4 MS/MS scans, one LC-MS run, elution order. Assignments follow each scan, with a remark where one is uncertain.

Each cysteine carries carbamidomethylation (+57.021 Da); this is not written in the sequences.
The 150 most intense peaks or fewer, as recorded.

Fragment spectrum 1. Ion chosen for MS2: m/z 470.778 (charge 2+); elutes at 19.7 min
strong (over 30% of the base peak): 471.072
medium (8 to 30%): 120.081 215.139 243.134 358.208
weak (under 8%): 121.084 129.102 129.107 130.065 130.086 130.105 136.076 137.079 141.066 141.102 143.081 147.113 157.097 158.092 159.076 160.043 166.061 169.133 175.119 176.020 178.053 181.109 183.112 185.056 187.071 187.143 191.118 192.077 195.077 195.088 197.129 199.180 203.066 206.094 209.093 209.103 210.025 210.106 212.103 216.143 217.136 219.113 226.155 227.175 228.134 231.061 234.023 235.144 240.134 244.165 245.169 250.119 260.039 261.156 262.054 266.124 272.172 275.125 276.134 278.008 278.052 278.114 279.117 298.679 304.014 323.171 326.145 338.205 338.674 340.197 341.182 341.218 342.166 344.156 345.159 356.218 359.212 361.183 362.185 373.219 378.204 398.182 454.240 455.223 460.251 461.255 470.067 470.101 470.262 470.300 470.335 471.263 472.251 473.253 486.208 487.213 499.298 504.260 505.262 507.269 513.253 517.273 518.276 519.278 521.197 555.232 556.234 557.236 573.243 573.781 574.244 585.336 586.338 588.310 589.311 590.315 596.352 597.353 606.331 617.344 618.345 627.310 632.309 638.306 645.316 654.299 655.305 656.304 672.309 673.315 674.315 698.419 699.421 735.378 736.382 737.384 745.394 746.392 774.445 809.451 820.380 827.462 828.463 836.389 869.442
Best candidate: IEILNPNK, 99%
Modified residues: none | Chemical formula: C42H73N11O13 | Matched intensity: 21% | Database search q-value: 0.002 | Observed mass: 939.541 Da | Residues the ladder does not order: L4-N5
Marked peaks:
y1 147.113
y2 261.156
y3 358.208
y5 585.336
y6 698.419
y7 827.462
b2 243.134
b3 356.218
y1-H2O 129.102
y1-NH3 130.086
y3-H2O 340.197
y3-NH3 341.182
y4-H2O 454.240
y4-NH3 455.223
y7-H2O 809.451
b3-H2O 338.205
a2 215.139
internal NPN 326.145
internal ILN 341.218
internal EILN 470.262
a2 M+1 216.143
y3 M+1 359.212
y5 M+1 586.338
y6 M+1 699.421
y7 M+1 828.463

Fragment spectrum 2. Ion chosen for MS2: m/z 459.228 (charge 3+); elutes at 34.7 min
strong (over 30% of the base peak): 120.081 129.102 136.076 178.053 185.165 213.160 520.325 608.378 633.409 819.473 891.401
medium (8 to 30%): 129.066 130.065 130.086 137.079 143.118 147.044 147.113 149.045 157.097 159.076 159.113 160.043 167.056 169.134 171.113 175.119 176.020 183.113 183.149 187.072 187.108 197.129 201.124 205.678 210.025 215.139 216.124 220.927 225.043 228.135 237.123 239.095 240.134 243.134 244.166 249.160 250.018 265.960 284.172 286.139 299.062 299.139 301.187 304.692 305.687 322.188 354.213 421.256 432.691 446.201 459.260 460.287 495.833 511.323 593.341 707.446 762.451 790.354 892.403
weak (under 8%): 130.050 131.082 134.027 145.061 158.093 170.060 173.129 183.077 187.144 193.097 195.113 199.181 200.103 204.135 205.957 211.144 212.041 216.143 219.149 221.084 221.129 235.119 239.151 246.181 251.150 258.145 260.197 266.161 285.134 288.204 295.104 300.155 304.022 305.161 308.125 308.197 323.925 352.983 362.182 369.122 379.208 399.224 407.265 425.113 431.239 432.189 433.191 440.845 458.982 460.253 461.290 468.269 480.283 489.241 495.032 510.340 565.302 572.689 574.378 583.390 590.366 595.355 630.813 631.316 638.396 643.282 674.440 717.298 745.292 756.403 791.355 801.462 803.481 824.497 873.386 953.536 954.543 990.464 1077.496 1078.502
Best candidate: GAVASVTFD(-18.01)DFHK, 20%; or GAVASVTFDD(-18.01)FHK, 20%; or something else, 60%
These differ only in where the modification sits.
Observed mass: 1374.662 Da
Marked peaks for the leading candidate:
y1 147.113
y2 284.172
y3 431.239
y3++ 216.124
y5 643.282
y6 790.354
y7 891.401
y7++ 446.201
y8 990.464
y9 1077.496
b2 129.066
b3 228.135
y1-H2O 129.102
y1-NH3 130.086
y2-H2O 266.161
y7-H2O 873.386
imm(F) 120.081
y6 M+1 791.355
y7 M+1 892.403
y9 M+1 1078.502

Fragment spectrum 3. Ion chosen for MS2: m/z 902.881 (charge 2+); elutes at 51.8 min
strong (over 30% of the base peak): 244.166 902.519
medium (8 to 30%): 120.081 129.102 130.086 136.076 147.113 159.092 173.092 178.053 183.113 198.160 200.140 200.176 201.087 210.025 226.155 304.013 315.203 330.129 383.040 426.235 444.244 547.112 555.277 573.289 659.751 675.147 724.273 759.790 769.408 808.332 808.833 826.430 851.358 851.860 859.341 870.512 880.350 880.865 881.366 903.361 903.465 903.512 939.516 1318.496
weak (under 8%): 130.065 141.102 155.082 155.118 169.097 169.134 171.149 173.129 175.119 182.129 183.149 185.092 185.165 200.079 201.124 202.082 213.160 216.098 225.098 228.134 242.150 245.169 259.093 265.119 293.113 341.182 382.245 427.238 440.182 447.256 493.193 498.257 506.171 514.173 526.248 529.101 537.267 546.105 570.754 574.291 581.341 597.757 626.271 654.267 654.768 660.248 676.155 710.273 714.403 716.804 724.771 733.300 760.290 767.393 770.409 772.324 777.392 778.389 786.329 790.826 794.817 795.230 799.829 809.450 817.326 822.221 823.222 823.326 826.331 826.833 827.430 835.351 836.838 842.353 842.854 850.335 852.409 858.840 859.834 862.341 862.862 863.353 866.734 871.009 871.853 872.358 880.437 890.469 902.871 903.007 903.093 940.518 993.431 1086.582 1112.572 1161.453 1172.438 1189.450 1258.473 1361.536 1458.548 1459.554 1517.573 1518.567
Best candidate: AEEYEFLTPVEEAPK + an iron(III) ion in place of three protons (+52.911 Da) (site open), 90%
Observed mass: 1803.747 Da
Marked peaks:
y1 147.113
y2 244.166
y3 315.203
y4 444.244
y5 573.289
y7 769.408
b2 201.087
b3 330.129
b4 493.193
b5 675.147
b6 822.221
y1-H2O 129.102
y1-NH3 130.086
y2-H2O 226.155
y4-H2O 426.235
y5-H2O 555.277
y14-NH3++ 858.840
a2 173.092
internal PVEEA 526.248
imm(F) 120.081
imm(Y) 136.076
y2 M+1 245.169
y4-H2O M+1 427.238
y5 M+1 574.291
b5 M+1 676.155
y7 M+1 770.409
y14-NH3++ M+1 859.341

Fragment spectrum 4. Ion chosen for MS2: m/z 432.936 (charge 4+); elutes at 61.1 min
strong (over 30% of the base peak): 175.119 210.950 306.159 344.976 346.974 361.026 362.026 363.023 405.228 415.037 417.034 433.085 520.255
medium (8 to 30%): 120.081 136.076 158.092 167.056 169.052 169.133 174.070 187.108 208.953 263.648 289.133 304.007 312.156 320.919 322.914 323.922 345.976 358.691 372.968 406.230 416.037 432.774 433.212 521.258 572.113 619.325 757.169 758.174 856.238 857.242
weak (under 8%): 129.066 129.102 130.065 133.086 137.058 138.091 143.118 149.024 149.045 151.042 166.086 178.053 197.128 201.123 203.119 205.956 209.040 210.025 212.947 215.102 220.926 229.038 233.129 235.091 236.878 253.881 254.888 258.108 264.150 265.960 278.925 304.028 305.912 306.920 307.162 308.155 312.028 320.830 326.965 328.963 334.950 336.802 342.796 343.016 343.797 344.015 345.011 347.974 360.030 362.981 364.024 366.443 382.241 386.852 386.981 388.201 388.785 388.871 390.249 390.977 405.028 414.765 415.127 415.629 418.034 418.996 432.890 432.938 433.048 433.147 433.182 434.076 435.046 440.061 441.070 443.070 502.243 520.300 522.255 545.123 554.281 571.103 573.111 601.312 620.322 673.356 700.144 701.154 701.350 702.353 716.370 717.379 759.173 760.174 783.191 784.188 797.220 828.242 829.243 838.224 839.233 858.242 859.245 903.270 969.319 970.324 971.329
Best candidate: GAEEMETVIPVDVMR and an iron(III) ion in place of three protons (+52.911 Da), position not fixed by the fragments, 90%
Observed mass: 1727.715 Da
Marked peaks:
y1 175.119
y2 306.159
y3 405.228
y3++ 203.119
y4 520.255
y5 619.325
y6 716.370
y6++ 358.691
b2 129.066
b3 258.108
b4 440.061
b5 571.103
b6 700.144
y1-NH3 158.092
y2-NH3 289.133
y3-NH3 388.201
y4-H2O 502.243
y5-H2O 601.312
b7-H2O 783.191
internal PVD 312.156
y2 M+1 307.162
y3 M+1 406.230
y4 M+1 521.258
y5 M+1 620.322
y6 M+1 717.379

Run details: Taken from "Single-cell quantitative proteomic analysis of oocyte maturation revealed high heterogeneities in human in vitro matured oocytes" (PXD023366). Species: Homo sapiens. Single-cell label-free proteomics compared human oocytes at the germinal vesicle (immature) stage with metaphase II oocytes matured in vitro or in vivo, to describe protein changes during maturation and heterogeneity of in vitro matured oocytes. Several oocytes were often taken from the same donor. Protein digestion was performed with trypsin. Instrument = Q Exactive HF; fragmentation = HCD.